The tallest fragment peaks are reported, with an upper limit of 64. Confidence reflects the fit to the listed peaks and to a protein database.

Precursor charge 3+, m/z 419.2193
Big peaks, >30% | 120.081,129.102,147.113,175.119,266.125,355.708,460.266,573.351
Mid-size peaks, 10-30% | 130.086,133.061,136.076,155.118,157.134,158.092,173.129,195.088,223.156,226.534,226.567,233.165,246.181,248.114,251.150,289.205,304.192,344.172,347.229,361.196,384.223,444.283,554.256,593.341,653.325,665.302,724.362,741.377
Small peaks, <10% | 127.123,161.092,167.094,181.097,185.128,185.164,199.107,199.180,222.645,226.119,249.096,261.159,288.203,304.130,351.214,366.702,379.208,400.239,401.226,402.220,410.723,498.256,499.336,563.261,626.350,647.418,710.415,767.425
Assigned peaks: 147.113 = y1 +K, 246.181 = y2 +V, 347.229 = y3 +T, 444.283 = y4 +P, 222.645 = y4^2, 665.302 = b6, 129.102 = y1-H2O, 130.086 = y1-NH3, 498.256 = y9-H2O^2, 120.081 = imm F
Possible peptides:
- IEHNGNFPTVK (80%)
Neutral mass: 1254.636 Da

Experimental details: Derived from Fervidobacterium pennivorans DSM 9078. Sample details: strain: DSM 9078; genome: CP003260. Enzymatic digestion was performed using trypsin. Mass spectrometer used: Orbitrap Exploris 480.